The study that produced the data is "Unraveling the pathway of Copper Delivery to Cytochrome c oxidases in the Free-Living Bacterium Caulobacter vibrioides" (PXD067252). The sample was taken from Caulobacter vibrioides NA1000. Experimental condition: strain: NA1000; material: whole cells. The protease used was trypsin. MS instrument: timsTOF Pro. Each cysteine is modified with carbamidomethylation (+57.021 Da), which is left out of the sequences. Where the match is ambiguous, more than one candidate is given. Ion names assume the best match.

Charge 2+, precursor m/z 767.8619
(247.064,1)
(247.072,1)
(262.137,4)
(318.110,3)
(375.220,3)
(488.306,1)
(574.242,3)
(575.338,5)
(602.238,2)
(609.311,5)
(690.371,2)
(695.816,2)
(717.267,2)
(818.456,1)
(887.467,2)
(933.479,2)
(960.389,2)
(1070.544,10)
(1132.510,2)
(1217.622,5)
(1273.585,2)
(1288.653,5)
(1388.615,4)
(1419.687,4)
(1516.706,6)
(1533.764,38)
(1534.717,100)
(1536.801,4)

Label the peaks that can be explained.
262.137 [y2 +DK]; 375.220 [y3 +L]; 488.306 [y4 +L]; 575.338 [y5 +S]; 690.371 [y6 +D]; 818.456 [y7 +K]; 933.479 [y8 +D]; 1070.544 [y9 +H]; 1217.622 [y10 +F]; 609.311 [y10²⁺]; 1288.653 [y11 +A]; 1419.687 [y12 +M]; 247.072 [b2 +DM]; 318.110 [b3 +A]; 602.238 [b5 +FH]; 717.267 [b6 +D]; 960.389 [b8 +KD]; 1273.585 [b11 +SLL]; 1388.615 [b12 +D]; 574.242 [a5]; 1534.717 [precursor]

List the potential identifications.
DMAFHDKDSLLDK
Confidence: confident

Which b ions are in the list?
b2, b3, b5, b6, b8, b11 and b12.